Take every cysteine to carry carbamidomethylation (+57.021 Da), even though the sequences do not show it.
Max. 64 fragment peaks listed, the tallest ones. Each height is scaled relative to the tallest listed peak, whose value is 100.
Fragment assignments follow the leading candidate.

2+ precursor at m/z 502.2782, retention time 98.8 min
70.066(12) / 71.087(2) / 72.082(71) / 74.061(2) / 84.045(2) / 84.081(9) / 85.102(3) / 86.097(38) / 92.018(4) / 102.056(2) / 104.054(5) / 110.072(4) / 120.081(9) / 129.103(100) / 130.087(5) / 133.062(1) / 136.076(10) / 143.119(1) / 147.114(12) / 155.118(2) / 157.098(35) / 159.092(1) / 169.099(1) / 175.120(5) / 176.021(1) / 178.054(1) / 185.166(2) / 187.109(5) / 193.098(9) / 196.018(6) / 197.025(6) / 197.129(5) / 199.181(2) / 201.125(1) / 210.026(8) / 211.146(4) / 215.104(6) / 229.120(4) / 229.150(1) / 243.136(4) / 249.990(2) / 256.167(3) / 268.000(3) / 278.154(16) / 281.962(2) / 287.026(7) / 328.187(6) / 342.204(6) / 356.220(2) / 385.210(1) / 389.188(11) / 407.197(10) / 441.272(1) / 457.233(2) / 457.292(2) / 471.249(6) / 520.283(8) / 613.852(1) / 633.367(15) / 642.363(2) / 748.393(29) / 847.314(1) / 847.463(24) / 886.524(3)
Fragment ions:
y1	147.114
y2	278.154
y3	407.197
y4	520.283
y5	633.367
y6	748.393
y7	847.463
b2	157.098
b3	256.167
y1-NH3	130.087
y3-H2O	389.188
a2	129.103
int(VD-CO)	187.109
int(DL-CO)	201.125
int(VD)	215.104
int(DL)	229.120
int(IE)	243.136
int(VDL)	328.187
int(DLI)	342.204
int(LIE)	356.220
int(VDLI)	441.272
int(DLIE)	471.249
immonium V	72.082
immonium E-H2O	84.045
immonium K-NH3	84.081
immonium L/I	86.097
immonium E	102.056
immonium M	104.054
Proposed peptides: {"GVVDLIEMK": "firm, 99%"}
Chemical formula: C44H78N10O14S; Error: -0.1 ppm; Backbone bonds with an ion: 7 of 8; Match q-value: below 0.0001; Precursor neutral mass: 1002.542 Da; Order taken from the database: G1-V2

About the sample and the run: Proteins were digested with trypsin. For these measurements the instrument was Q Exactive.